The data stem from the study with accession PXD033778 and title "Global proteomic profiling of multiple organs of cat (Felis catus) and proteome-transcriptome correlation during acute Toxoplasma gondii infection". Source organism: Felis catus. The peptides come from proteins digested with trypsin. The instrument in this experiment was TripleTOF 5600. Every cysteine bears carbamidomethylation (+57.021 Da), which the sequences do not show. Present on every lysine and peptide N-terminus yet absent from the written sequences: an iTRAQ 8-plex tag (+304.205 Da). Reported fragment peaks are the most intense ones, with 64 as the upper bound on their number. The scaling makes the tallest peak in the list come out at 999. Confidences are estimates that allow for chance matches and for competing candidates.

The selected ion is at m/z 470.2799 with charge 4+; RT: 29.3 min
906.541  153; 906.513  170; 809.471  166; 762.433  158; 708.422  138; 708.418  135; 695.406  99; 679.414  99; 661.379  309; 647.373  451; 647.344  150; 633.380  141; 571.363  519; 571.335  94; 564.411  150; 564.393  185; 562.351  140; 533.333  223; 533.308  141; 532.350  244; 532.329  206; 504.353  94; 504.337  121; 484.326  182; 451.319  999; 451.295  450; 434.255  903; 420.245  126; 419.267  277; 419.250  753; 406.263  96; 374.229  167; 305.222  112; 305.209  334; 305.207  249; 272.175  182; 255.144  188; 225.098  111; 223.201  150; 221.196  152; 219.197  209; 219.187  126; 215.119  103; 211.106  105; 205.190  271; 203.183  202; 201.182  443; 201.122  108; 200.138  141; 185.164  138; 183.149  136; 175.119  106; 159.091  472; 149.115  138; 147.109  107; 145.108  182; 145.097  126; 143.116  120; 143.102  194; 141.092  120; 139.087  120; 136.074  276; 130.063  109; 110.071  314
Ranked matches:
1) EVNIVLPTHSIVPR [confident]
Elemental formula: C78[13C]7H144N23[15N]O23; Matched intensity: 26%; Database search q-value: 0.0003; Residues whose order the peaks leave open: I4-L6, I11-V12
Identified fragments:
906.541  153 unknown; 906.513  170 y8; 809.471  166 y7; 762.433  158 unknown; 708.422  138 unknown; 708.418  135 y6; 695.406  99 unknown; 679.414  99 unknown; 661.379  309 unknown; 647.373  451 b3; 647.344  150 unknown; 633.380  141 unknown; 571.363  519 y5; 571.335  94 unknown; 564.411  150 unknown; 564.393  185 unknown; 562.351  140 unknown; 533.333  223 b2; 533.308  141 unknown; 532.350  244 unknown; 532.329  206 unknown; 504.353  94 unknown; 504.337  121 unknown; 484.326  182 y4; 451.319  999 unknown; 451.295  450 unknown; 434.255  903 b1; 420.245  126 unknown; 419.267  277 unknown; 419.250  753 unknown; 406.263  96 a1; 374.229  167 unknown; 305.222  112 unknown; 305.209  334 unknown; 305.207  249 unknown; 272.175  182 y2; 255.144  188 y2-NH3; 225.098  111 unknown; 223.201  150 unknown; 221.196  152 unknown; 219.197  209 unknown; 219.187  126 unknown; 215.119  103 unknown; 211.106  105 unknown; 205.190  271 unknown; 203.183  202 unknown; 201.182  443 unknown; 201.122  108 unknown; 200.138  141 unknown; 185.164  138 unknown; 183.149  136 unknown; 175.119  106 y1; 159.091  472 unknown; 149.115  138 unknown; 147.109  107 unknown; 145.108  182 unknown; 145.097  126 unknown; 143.116  120 unknown; 143.102  194 unknown; 141.092  120 unknown; 139.087  120 unknown; 136.074  276 unknown; 130.063  109 unknown; 110.071  314 imm(H)